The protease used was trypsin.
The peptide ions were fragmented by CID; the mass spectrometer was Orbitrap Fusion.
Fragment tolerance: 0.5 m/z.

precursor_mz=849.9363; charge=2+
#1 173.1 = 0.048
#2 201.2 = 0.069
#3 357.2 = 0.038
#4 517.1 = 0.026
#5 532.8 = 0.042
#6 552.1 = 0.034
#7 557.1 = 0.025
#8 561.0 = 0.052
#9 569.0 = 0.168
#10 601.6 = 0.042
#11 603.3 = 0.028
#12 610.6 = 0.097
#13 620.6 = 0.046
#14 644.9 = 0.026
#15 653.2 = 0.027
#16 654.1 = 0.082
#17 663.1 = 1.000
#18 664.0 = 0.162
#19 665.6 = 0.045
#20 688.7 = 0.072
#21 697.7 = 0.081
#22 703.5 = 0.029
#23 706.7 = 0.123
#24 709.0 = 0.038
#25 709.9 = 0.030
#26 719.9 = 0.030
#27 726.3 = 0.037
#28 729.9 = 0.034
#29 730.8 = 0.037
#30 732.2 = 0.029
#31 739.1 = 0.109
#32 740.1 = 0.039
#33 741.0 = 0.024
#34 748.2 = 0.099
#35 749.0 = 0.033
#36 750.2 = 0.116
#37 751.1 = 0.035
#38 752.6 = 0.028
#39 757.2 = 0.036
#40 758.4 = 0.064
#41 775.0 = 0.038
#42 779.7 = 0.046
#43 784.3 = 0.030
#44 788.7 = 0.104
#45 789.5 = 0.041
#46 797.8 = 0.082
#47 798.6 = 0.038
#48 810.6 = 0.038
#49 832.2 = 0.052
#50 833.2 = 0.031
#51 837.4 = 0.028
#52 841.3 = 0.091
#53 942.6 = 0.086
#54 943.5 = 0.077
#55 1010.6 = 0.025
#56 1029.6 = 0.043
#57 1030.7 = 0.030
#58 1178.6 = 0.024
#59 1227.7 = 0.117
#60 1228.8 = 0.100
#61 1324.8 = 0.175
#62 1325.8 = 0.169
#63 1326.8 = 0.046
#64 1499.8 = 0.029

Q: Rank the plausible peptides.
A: TVSSPPTSPRPGSAATVS [99%]

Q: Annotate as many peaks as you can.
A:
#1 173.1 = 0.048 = a2
#2 201.2 = 0.069 = b2
#3 357.2 = 0.038 = b4-H2O
#4 517.1 = 0.026 = ?
#5 532.8 = 0.042 = ?
#6 552.1 = 0.034 = ?
#7 557.1 = 0.025 = ?
#8 561.0 = 0.052 = ?
#9 569.0 = 0.168 = ?
#10 601.6 = 0.042 = ?
#11 603.3 = 0.028 = ?
#12 610.6 = 0.097 = ?
#13 620.6 = 0.046 = ?
#14 644.9 = 0.026 = ?
#15 653.2 = 0.027 = ?
#16 654.1 = 0.082 = y14-H2O 2+
#17 663.1 = 1.000 = y14 2+
#18 664.0 = 0.162 = ?
#19 665.6 = 0.045 = ?
#20 688.7 = 0.072 = ?
#21 697.7 = 0.081 = b15 2+ or y15-H2O 2+
#22 703.5 = 0.029 = ?
#23 706.7 = 0.123 = y15 2+
#24 709.0 = 0.038 = ?
#25 709.9 = 0.030 = ?
#26 719.9 = 0.030 = ?
#27 726.3 = 0.037 = ?
#28 729.9 = 0.034 = ?
#29 730.8 = 0.037 = ?
#30 732.2 = 0.029 = ?
#31 739.1 = 0.109 = b16-H2O 2+
#32 740.1 = 0.039 = ?
#33 741.0 = 0.024 = ?
#34 748.2 = 0.099 = b16 2+
#35 749.0 = 0.033 = ?
#36 750.2 = 0.116 = y16 2+
#37 751.1 = 0.035 = ?
#38 752.6 = 0.028 = ?
#39 757.2 = 0.036 = ?
#40 758.4 = 0.064 = ?
#41 775.0 = 0.038 = ?
#42 779.7 = 0.046 = ?
#43 784.3 = 0.030 = ?
#44 788.7 = 0.104 = ?
#45 789.5 = 0.041 = ?
#46 797.8 = 0.082 = ?
#47 798.6 = 0.038 = ?
#48 810.6 = 0.038 = ?
#49 832.2 = 0.052 = ?
#50 833.2 = 0.031 = ?
#51 837.4 = 0.028 = ?
#52 841.3 = 0.091 = p-H2O 2+
#53 942.6 = 0.086 = y10
#54 943.5 = 0.077 = ?
#55 1010.6 = 0.025 = b10
#56 1029.6 = 0.043 = y11
#57 1030.7 = 0.030 = y11 isotope
#58 1178.6 = 0.024 = ?
#59 1227.7 = 0.117 = y13
#60 1228.8 = 0.100 = y13 isotope
#61 1324.8 = 0.175 = y14
#62 1325.8 = 0.169 = y14 isotope
#63 1326.8 = 0.046 = ?
#64 1499.8 = 0.029 = ?

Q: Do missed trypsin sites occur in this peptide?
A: None were missed.

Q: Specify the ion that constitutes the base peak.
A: mz=663.1; ion=y14 2+; description=the last 14 residues (PPTSPRPGSAATVS), charge 2+

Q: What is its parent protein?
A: Signal recognition particle subunit SRP72 (SRP72, O76094), residues 618 to 635.

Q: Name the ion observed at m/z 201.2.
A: Assignment for m/z 201.2: b2, i.e. the first 2 residues (TV), charge 1+.